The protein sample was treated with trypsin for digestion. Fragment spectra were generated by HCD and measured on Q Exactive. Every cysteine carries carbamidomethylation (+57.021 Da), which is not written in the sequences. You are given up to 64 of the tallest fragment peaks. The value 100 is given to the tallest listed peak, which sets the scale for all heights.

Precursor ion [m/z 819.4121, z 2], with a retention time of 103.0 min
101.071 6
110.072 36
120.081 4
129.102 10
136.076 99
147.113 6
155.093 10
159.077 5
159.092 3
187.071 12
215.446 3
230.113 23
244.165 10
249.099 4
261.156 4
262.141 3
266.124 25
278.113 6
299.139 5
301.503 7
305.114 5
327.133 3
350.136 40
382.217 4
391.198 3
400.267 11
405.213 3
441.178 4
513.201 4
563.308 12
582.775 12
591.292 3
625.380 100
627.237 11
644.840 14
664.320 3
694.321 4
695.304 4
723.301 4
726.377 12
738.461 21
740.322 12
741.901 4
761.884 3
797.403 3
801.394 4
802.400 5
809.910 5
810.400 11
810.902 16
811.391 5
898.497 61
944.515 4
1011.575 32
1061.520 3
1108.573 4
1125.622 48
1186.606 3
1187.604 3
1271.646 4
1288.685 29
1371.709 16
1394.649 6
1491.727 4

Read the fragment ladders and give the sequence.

In neutral form, the 2+ precursor at m/z 819.4121 has a mass of 1636.810 Da.

y series | from C-terminus | start H2O + H+ (19.018):
y1 147.113: +128.095 = K
y2 244.165: +97.052 = P
y3 400.267: +156.102 = R
y5 625.380: +225.113 = possibly P + Q (order not shown)
y6 738.461: +113.081 = L/I
y7 898.497: +160.036 = C(+57.02)
y8 1011.575: +113.078 = L/I
y9 1125.622: +114.047 = N
y10 1288.685: +163.063 = Y
MH+ minus the last y ion: 349.13 = possibly W + Y (order not shown)

With a proton (1.007) as the starting point, the b ladder from the N-terminus reads:
b ion 187.071: +186.064 = possibly W, or A + D, or E + G (order not shown)
b ion 350.136: +163.065 = Y
b ion 513.201: +163.065 = Y
b ion 627.237: +114.036 = N
b ion 740.322: +113.085 = L/I
b ion 1394.649: +654.327 = a gap (residues unknown)
Taking water and the last b ion from MH+ leaves 225.16 = possibly K + P (order not shown)

Combined: <gap 186.064>YYNLCL<gap 225.113>RPK. These steps give only the mass of each gap. L = Leu or Ile.

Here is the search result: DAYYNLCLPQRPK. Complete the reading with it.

Gap 186.064 -> DA (186.064)
Gap 225.113 -> PQ (225.111)
Calculated mass 1636.803 Da; observed 1636.810 Da.

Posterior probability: 0.99
Labelled peaks: 101.071 (immonium Q), 129.102 (y1-H2O), 136.076 (immonium Y), 147.113 (y1), 159.077 (a2), 187.071 (b2), 244.165 (y2), 278.113 (internal YN), 299.139 (internal YY-CO), 327.133 (internal YY), 350.136 (b3), 382.217 (internal PQR), 391.198 (internal YNL), 400.267 (y3), 441.178 (internal YYN), 513.201 (b4), 563.308 (y9²⁺), 625.380 (y5), 627.237 (b5), 644.840 (y10²⁺), 723.301 (b6-NH3), 726.377 (y11²⁺), 738.461 (y6), 740.322 (b6), 761.884 (y12²⁺), 810.400 (precursor-H2O²⁺), 810.902 (precursor-NH3²⁺), 898.497 (y7), 1011.575 (y8), 1108.573 (y9-NH3), 1125.622 (y9), 1271.646 (y10-NH3), 1288.685 (y10), 1394.649 (b11), 1491.727 (b12)